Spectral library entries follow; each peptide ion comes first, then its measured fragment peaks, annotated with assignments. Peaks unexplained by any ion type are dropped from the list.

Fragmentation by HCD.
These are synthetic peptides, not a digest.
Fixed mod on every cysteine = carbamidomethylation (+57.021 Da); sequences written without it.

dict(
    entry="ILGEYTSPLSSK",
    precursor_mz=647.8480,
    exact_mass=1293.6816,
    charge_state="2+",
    data={1068.52: (100, "y10"), 199.18: (70, "a2"), 882.46: (32, "y8"), 227.18: (30, "b2"), 719.39: (25, "y7"), 639.33: (25, "parent-17^2"), 531.31: (24, "y5"), 591.30: (15, "y11^2"), 618.35: (15, "y6"), 1181.60: (13, "y11"), 284.20: (8, "b3"), 136.08: (7, "Imm-Y"), 300.15: (7, "LGE internal"), 1011.50: (7, "y9"), 321.18: (6, "y3"), 413.24: (6, "b4"), 1050.51: (5, "y10-18"), 147.11: (5, "y1"), 463.22: (4, "LGEY internal"), 183.15: (4, "PL-28 internal"), 526.25: (4, "y10-17^2"), 187.07: (3, "GE internal"), 350.13: (3, "GEY internal"), 582.30: (3, "y11-18^2"), 171.11: (3, "LG internal"), 211.14: (3, "PL internal"), 129.10: (3, "y1-18"), 234.15: (3, "y2"), 638.84: (2, "parent-18^2"), 525.76: (2, "y10-18^2"), 130.09: (2, "y1-17"), 265.12: (2, "YT internal")}
)
Certainty: 99%

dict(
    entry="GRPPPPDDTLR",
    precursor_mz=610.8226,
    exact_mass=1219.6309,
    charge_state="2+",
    data={197.10: (100, "b2-17"), 1007.51: (81, "y9"), 214.13: (54, "b2"), 504.27: (39, "y4"), 389.25: (38, "y3"), 175.12: (32, "y1"), 813.41: (24, "y7"), 832.39: (21, "b8"), 717.36: (20, "b7"), 407.21: (18, "y7^2"), 910.46: (17, "y8"), 455.73: (14, "y8^2"), 1018.54: (10, "a10"), 716.36: (9, "y6"), 989.51: (7, "y9-18"), 933.44: (6, "b9"), 195.11: (6, "PP internal"), 215.14: (6, "TL internal"), 990.48: (5, "y9-17"), 893.44: (5, "y8-17"), 158.09: (4, "y1-17"), 294.16: (4, "b3-17"), 915.44: (4, "b9-18"), 425.17: (4, "PPDD internal"), 905.45: (4, "a9"), 602.31: (4, "parent-17^2"), 796.38: (3, "y7-17"), 1046.52: (3, "b10"), 467.23: (3, "b9^2"), 892.45: (3, "y8-18"), 288.20: (3, "y2"), 213.09: (3, "PD internal")}
)
Certainty: 99%